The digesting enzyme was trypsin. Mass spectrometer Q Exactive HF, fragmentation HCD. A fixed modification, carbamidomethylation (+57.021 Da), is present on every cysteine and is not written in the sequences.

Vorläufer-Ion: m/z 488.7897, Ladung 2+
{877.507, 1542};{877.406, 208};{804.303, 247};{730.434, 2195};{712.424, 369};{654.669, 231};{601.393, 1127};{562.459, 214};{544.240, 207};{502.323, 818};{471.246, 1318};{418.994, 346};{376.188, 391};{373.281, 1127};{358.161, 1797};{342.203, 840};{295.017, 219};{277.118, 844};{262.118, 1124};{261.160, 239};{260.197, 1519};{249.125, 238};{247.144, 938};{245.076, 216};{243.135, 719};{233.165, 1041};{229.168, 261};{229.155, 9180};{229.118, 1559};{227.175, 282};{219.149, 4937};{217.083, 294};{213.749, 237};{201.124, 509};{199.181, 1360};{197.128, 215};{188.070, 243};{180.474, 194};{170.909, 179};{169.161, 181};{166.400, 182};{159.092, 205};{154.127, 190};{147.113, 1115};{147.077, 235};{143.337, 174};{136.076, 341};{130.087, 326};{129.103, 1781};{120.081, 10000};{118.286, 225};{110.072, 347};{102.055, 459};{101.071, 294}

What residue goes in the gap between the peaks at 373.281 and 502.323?
The peaks are 129.042 apart, matching glutamate (E) with residue mass 129.043.

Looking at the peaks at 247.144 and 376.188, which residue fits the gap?
For a gap of 129.044, the match is glutamate (E), with residue mass 129.043.

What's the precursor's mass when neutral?
Mass (neutral) 975.565 Da, computed as (m/z − 1.00728) × 2.

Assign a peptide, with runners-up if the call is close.
VFEVELLK
Chance of being right: 99%

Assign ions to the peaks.
E immonium (102.06) | F immonium (120.08) | y1-18 (129.10) | y1-17 (130.09) | y1 (147.11) | int LL-28 (199.18) | int EV-28 (201.12) | a2 (219.15) | int LL (227.18) | int EV (229.12) | int EL (243.14) | b2 (247.14) | int FE-28 (249.13) | y2 (260.20) | int FE (277.12) | int VEL (342.20) | int EVE (358.16) | y3 (373.28) | b3 (376.19) | int EVEL (471.25) | y4 (502.32) | y5 (601.39) | y6-18 (712.42) | y6 (730.43) | y7 (877.51)

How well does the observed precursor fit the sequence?
Against the calculated m/z of 488.7893, the error is +0.8 ppm.

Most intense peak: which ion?
The ion F immonium accounts for m/z 120.081: the immonium ion of phenylalanine.

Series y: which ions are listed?
y1, y2, y3, y4, y5, y6 and y7.

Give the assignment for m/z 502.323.
It is y4 at m/z 502.323: the last 4 residues (ELLK), charge 1+.